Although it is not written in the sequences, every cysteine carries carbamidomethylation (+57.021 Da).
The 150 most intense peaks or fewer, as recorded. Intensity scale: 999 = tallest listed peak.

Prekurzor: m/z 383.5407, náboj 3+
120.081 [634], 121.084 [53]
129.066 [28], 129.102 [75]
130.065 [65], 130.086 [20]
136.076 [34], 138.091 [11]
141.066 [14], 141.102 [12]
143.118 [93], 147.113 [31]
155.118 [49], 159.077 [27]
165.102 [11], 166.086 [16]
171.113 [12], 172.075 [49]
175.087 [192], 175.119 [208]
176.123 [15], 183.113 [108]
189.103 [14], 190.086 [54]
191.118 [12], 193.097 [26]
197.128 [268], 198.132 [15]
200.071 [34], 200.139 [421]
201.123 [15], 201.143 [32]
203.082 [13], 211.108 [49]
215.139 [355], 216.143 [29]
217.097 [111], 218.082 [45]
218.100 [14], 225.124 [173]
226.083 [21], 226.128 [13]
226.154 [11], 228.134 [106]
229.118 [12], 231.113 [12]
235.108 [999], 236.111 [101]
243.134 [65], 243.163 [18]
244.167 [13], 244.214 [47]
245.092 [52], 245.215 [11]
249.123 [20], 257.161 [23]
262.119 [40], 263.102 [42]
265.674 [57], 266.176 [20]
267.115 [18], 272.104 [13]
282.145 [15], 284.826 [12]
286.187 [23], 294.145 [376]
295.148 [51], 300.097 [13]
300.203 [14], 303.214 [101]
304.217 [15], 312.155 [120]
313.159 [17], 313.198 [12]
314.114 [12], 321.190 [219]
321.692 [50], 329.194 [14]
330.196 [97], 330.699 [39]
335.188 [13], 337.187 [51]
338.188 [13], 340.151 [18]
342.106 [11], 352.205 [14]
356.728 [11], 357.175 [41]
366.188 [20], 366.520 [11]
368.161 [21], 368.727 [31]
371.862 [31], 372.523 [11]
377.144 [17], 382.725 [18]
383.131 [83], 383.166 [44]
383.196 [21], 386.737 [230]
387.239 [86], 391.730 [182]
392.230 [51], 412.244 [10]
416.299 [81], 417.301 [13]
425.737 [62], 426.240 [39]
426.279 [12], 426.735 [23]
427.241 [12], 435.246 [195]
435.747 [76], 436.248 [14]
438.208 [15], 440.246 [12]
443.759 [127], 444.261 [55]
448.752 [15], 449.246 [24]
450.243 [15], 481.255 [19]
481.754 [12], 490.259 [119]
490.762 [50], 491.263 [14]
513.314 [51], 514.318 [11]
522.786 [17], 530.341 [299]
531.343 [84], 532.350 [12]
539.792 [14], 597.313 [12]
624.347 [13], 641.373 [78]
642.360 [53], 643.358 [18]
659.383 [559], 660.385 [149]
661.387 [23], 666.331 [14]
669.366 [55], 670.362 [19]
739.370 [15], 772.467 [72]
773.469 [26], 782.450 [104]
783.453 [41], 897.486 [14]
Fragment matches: 235.108 a(2), 120.081 imm(F), 659.383 y(5), 200.139 y(3)-17^2, 215.139 int LE-28, 530.341 y(4), 386.737 y(6)^2, 321.190 y(5)-18^2, 175.119 y(1), 435.246 y(7)-17^2, 225.124 int LE-18, 660.385 y(5)+i, 443.759 y(7)^2, 228.134 int NL, 303.214 y(2), 236.111 a(2)+i, 330.196 y(5)^2, 387.239 y(6)^2+i, 531.343 y(4)+i, 416.299 y(3), 641.373 y(5)-18, 435.747 y(7)-17^2+i, 772.467 y(6), 243.134 int LE, 265.674 y(4)^2, 444.261 y(7)^2+i, 642.360 y(5)-17, 121.084 imm(F)+i, 245.092 b(2)-18, 513.314 y(4)-17, 321.692 y(5)-18^2+i, 263.102 b(2), 357.175 int NLE, 262.119 int FN, 330.699 y(5)^2+i, 216.143 int LE-28+i, 773.469 y(6)+i, 286.187 y(2)-17, 661.387 y(5)+2i, 257.161 y(4)-17^2, 266.176 y(4)^2+i, 643.358 y(5)-17+i, 377.144 b(3), 176.123 y(1)+i, 304.217 y(2)+i, 436.248 y(7)-17^2+2i, 417.301 y(3)+i, 226.128 int LE-18+i, 532.350 y(4)+2i, 514.318 y(4)-17+i
Candidate: DFNLENIKR, almost certain
Calculated monoisotopic mass: 1147.5986 Da
Mass error: +1.5 ppm
Cleavages seen: 7 of 8
Measured neutral mass: 1147.600 Da
Order not shown by the fragments: D1-F2

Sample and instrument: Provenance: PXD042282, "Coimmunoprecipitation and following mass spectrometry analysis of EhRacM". organism=Entamoeba histolytica HM-1:IMSS. The sample: strain: HM-1:IMSS; material: trophozoites; genotype: empty vector (pEhEx-HA mock); treatment: DSP crosslinking; medium: BIS medium; extract: anti-HA co-immunoprecipitation eluate. For digestion, trypsin was used. Acquisition was done on Orbitrap Fusion Lumos.